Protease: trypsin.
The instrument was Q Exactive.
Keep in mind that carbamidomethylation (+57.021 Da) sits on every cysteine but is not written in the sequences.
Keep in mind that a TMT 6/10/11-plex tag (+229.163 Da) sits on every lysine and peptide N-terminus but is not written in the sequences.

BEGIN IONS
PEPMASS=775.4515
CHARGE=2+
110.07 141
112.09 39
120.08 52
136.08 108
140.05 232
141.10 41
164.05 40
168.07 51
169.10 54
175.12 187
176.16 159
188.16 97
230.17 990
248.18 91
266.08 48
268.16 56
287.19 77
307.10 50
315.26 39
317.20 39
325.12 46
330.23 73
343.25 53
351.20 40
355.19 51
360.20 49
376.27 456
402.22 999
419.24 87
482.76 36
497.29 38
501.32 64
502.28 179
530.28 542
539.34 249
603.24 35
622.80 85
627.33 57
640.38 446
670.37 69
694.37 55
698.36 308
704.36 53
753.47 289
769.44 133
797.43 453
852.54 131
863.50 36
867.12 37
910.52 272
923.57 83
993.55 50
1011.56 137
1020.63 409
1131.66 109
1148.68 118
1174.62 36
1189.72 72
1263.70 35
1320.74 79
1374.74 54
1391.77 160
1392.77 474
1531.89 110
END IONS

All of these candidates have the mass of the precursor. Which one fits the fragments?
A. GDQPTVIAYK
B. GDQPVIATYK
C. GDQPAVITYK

C; GDQPAVITYK. How many b and y ions match? 12 for A, 14 for B and 18 for C.

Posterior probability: 99%
Peak labels: 136.08 -> Y immonium, 141.10 -> internal PA-CO, 169.10 -> internal PA, 230.17 -> cleaved tag, 268.16 -> internal PAV, 287.19 -> b1, 376.27 -> y1, 402.22 -> b2, 502.28 -> a3, 530.28 -> b3, 539.34 -> y2, 627.33 -> b4, 640.38 -> y3, 670.37 -> a5, 698.36 -> b5, 753.47 -> y4, 769.44 -> a6, 797.43 -> b6, 852.54 -> y5, 910.52 -> b7, 923.57 -> y6, 993.55 -> b8-H2O, 1011.56 -> b8, 1020.63 -> y7, 1131.66 -> y8-NH3, 1148.68 -> y8, 1174.62 -> b9, 1263.70 -> y9